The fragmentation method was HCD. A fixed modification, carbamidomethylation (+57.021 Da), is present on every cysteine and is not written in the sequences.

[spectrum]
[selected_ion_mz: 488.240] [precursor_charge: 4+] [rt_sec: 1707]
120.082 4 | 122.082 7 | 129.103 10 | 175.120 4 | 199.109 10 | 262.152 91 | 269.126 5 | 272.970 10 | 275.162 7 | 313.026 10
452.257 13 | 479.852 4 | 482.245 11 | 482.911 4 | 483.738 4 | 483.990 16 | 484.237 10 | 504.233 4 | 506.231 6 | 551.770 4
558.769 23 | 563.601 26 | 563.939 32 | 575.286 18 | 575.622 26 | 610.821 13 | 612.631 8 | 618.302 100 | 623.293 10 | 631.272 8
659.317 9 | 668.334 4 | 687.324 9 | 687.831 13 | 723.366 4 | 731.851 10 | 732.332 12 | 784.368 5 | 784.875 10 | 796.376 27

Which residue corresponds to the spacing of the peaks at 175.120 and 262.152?
The gap is 87.032, which matches serine (S), residue mass 87.032.

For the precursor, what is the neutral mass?
Result 1948.931 Da; calc: (m/z − 1.00728) × 4.

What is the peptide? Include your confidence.
PERPPGAEERVPEEDSR (confidence 99%)

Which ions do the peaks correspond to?
y1 175.120
y2 262.152
y4 506.231
y9²⁺ 558.769
y10²⁺ 623.293
y12²⁺ 687.324
y14²⁺ 784.368
y15³⁺ 575.286
y16³⁺ 618.302
b13³⁺ 482.245
b15³⁺ 563.601
b10-NH3²⁺ 551.770
a2 199.109
parent-H2O⁴⁺ 483.738
parent-NH3⁴⁺ 483.990
parent-NH3⁴⁺+i 484.237
b15³⁺+i 563.939
y15³⁺+i 575.622
y12²⁺+i 687.831

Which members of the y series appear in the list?
y1, y2, y4, y9, y10, y12, y14, y15 and y16.

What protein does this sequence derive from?
Protein HEXIM1 (HEXIM1, O94992), residues 30 to 46.

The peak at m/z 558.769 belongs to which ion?
m/z 558.769 = y9²⁺; the last 9 residues (ERVPEEDSR), charge 2+.

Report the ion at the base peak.
Peak m/z 618.302 -> y16³⁺: the last 16 residues (ERPPGAEERVPEEDSR), charge 3+.